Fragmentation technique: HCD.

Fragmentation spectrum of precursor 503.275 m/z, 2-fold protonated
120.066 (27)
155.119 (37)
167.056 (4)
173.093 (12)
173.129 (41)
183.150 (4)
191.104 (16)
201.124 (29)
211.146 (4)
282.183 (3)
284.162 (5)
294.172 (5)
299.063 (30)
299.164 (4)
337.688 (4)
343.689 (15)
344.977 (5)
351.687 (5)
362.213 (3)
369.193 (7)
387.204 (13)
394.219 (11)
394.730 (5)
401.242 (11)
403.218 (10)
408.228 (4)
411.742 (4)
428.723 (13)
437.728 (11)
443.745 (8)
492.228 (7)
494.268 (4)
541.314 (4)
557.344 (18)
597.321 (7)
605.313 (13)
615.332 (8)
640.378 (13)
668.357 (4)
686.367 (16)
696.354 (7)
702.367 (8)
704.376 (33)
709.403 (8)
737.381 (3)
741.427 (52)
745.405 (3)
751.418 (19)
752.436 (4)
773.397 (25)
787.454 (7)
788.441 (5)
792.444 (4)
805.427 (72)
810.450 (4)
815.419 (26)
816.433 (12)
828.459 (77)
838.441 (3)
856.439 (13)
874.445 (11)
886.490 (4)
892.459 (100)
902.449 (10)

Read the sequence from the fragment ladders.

Precursor m/z = 503.275, charge = 2+, neutral mass = 1004.535 Da.

y ions read from the C-terminal end; the starting point is water plus a proton (19.018):
y1 120.066: +101.048 = T
y2 191.104: +71.038 = A
y4 401.242: +210.138 = a gap (could be L/I + P, in either order)
y5 557.344: +156.102 = R
y6 704.376: +147.032 = M(+15.99)
y7 805.427: +101.051 = T
y8 892.459: +87.032 = S
Whole peptide (MH+) minus the last y ion: 113.08 = L/I

b series (read from the N-terminus; start 1.007, a proton):
b2 201.124: +200.117 = a gap (could be L/I + S, or T + V, in either order)
b ion 605.313: +404.189 = a gap of unknown composition
b ion 702.367: +97.054 = P
b ion 886.490: +184.123 = a gap (could be A + L/I, in either order)
Last b ion to whole peptide (MH+, less water): 101.04 = T

Across the two ladders, b 702.367 to the complement of y 191.104: 113.08 = L/I

The peptide in the match is ISTM[Oxidation]RPLAT, at 1004.532 Da by calculation. The ladders do not distinguish L from I.

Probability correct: 99%
Peak annotations:
120.066	y1
173.093	y2-18
173.129	a2
183.150	internal PL-28
191.104	y2
201.124	b2
211.146	internal PL
282.183	internal PLA
284.162	b3-18
343.689	y6-18^2
351.687	b6^2
401.242	y4
403.218	y7^2
408.228	b7^2
437.728	y8-18^2
443.745	b8^2
492.228	internal STM[Oxidation]R
494.268	precursor-18^2
541.314	b5-64
557.344	y5
605.313	b5
640.378	y6-64
686.367	y6-18
702.367	b6
704.376	y6
741.427	y7-64
805.427	y7
828.459	y8-64
874.445	y8-18
886.490	b8
892.459	y8